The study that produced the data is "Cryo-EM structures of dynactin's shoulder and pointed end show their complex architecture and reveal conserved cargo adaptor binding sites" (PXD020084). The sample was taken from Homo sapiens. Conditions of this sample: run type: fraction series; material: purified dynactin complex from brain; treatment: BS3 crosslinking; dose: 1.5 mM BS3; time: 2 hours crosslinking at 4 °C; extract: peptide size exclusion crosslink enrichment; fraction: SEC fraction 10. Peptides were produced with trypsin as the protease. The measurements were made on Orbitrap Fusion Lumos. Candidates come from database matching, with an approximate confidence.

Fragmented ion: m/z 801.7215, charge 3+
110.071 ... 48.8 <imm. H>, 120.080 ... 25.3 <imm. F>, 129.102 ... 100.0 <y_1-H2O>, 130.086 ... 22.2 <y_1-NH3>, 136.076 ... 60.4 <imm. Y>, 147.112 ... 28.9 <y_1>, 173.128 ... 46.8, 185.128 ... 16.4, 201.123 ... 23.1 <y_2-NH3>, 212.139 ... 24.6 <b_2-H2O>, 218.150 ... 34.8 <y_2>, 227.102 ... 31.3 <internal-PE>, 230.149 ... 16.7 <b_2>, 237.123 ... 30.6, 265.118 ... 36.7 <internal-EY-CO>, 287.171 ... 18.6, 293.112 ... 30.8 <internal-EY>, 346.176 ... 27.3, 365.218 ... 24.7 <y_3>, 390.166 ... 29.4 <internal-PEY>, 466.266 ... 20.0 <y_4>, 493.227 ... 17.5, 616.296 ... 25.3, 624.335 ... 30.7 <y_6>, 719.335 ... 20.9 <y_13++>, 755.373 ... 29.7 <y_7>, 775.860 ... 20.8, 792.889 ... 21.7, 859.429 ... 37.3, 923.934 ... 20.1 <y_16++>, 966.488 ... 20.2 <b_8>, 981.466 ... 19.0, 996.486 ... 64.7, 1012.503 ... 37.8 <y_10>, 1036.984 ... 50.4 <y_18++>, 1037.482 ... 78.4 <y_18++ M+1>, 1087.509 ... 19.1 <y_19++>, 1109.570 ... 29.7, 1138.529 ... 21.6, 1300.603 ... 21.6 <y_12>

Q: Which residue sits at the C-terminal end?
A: K, lysine.

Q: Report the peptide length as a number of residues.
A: A total of 21 residues.

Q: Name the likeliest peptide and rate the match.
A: KTTPEYVFHC(cam)QSAVMSATFAK 0.99

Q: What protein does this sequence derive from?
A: Cytoplasmic dynein 1 intermediate chain 2 (DYNC1I2, Q13409), residues 322 to 342.